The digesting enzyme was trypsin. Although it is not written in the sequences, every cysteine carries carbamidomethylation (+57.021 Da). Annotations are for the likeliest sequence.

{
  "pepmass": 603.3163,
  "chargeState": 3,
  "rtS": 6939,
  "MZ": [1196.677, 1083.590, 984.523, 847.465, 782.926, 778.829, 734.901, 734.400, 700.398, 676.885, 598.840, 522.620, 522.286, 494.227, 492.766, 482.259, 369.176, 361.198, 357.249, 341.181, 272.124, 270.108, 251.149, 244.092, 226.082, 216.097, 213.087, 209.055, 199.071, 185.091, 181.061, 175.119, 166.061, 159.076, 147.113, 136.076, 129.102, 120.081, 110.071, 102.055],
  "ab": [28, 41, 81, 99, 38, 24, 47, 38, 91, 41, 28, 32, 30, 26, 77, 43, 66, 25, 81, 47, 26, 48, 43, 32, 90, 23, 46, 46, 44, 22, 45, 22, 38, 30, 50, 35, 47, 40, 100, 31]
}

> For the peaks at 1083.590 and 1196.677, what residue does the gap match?
A difference of 113.087 is observed; it matches leucine or isoleucine (L/I), residue mass 113.084.

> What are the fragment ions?
* 102.06 = a1
* 110.07 = imm(H)
* 120.08 = imm(F)
* 129.10 = y1-H2O
* 147.11 = y1
* 185.09 = internal PD-CO
* 213.09 = internal PD
* 216.10 = a2
* 226.08 = b2-H2O
* 244.09 = b2
* 270.11 = internal PDG
* 272.12 = internal DGV
* 357.25 = y3
* 369.18 = internal PDGV
* 482.26 = internal PDGVI
* 492.77 = y9^2
* 522.29 = y15^3
* 522.62 = y15^3 isotope
* 598.84 = y11^2
* 676.89 = y13^2
* 700.40 = y7
* 734.40 = y14^2
* 734.90 = y14^2 isotope
* 782.93 = y15^2
* 847.47 = y8
* 984.52 = y9
* 1083.59 = y10
* 1196.68 = y11

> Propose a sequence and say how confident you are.
ENPDGVIVHFGGQTPLK
Match confidence: secure
Could also be: none found